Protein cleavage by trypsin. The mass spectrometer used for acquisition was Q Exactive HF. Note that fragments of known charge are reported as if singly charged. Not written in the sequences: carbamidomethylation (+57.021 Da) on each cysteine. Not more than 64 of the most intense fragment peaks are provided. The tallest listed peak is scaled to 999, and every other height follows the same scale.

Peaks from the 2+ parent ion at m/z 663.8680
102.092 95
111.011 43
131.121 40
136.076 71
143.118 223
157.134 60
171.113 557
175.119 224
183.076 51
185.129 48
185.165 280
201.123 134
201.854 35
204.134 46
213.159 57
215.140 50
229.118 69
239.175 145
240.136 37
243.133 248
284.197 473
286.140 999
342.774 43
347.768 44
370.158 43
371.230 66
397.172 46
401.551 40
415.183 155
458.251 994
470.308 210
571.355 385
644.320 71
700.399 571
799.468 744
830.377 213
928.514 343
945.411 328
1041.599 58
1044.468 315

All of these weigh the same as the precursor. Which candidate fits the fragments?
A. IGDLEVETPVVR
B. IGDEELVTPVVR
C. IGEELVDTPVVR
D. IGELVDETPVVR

The answer is A. b and y ions with a match: 9 for A, 7 for B, 4 for C and 5 for D.

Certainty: 0.99
What each peak is: 143.118 a2; 171.113 b2; 175.119 y1; 201.123 int(DL-CO); 215.140 int(LE-CO); 229.118 int(DL); 243.133 int(LE); 286.140 b3; 415.183 int(GDLE); 470.308 y4; 571.355 y5; 700.399 y6; 799.468 y7; 928.514 y8; 1041.599 y9